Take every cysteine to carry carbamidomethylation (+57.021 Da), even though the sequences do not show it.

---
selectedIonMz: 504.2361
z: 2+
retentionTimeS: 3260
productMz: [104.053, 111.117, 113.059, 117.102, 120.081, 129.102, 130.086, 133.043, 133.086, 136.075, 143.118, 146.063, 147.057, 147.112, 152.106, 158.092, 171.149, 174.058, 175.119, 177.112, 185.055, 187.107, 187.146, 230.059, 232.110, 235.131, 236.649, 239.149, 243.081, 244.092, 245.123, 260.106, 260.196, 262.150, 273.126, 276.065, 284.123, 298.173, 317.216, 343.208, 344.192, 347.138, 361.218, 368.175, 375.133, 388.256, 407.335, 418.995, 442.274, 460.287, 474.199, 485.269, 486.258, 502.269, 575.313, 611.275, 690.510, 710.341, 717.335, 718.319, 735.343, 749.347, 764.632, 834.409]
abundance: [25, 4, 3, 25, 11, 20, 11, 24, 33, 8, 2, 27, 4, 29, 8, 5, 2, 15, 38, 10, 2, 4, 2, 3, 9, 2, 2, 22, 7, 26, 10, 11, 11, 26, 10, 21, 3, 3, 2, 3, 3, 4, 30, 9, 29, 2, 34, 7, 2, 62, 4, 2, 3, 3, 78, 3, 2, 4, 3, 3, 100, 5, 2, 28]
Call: [+42.0106]-MVCDVVSR, very strong, 99%
Chemical formula: C40H70N12O14S2
Monoisotopic mass: 1006.4576 Da
Share of listed intensity explained: 64%
Cleavages seen: 7 of 7
Precursor neutral mass: 1006.458 Da
Order not fixed by the main ion series: none
Marked peaks: 175.119 -> y1, 262.150 -> y2, 361.218 -> y3, 460.287 -> y4, 575.313 -> y5, 735.343 -> y6, 368.175 -> y6++, 834.409 -> y7, 174.058 -> b1, 273.126 -> b2, 158.092 -> y1-NH3, 245.123 -> y2-NH3, 343.208 -> y3-H2O, 344.192 -> y3-NH3, 442.274 -> y4-H2O, 717.335 -> y6-H2O, 718.319 -> y6-NH3, 146.063 -> a1, 187.107 -> int(VS), 232.110 -> int(VC-CO), 260.106 -> int(VC), 276.065 -> int(CD), 375.133 -> int(VCD), 474.199 -> int(VCDV), 104.053 -> imm M, 133.043 -> imm C(cam)

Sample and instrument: This sample is of Homo sapiens origin. Sample conditions: run type: fraction series; material: post-mortem brain tissue; clinical group: dementia; fraction: ERLIC fraction 08. Digestion: trypsin. Fragmentation method: HCD.